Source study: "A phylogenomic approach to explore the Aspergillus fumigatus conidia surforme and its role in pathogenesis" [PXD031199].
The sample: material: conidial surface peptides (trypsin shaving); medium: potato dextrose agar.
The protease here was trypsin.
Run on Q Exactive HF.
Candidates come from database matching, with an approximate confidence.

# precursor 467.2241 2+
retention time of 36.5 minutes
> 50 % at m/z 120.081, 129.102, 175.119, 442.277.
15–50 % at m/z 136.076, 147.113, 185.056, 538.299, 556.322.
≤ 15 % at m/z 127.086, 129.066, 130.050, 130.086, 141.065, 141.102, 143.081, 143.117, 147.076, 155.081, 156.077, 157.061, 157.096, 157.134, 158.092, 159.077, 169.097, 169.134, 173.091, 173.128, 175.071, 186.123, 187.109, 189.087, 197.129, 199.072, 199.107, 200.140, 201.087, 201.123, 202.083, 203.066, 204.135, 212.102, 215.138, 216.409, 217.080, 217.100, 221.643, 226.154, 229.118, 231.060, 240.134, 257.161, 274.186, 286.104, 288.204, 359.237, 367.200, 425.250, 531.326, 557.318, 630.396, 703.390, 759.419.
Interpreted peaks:
175.119 → y1
274.186 → y2
442.277 → y4
221.643 → y4^2
556.322 → y5
703.390 → y6
231.060 → b2
158.092 → y1-NH3
257.161 → y2-NH3
425.250 → y4-NH3
203.066 → a2
120.081 → imm F
Peptide candidates:
1) DDFNPAVR (99%)
Theoretical neutral mass: 932.4352 Da
Error: -1.7 ppm
Matched intensity: 38%
Bond coverage: 5 of 7
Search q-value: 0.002
Specificity: one end was not made by the enzyme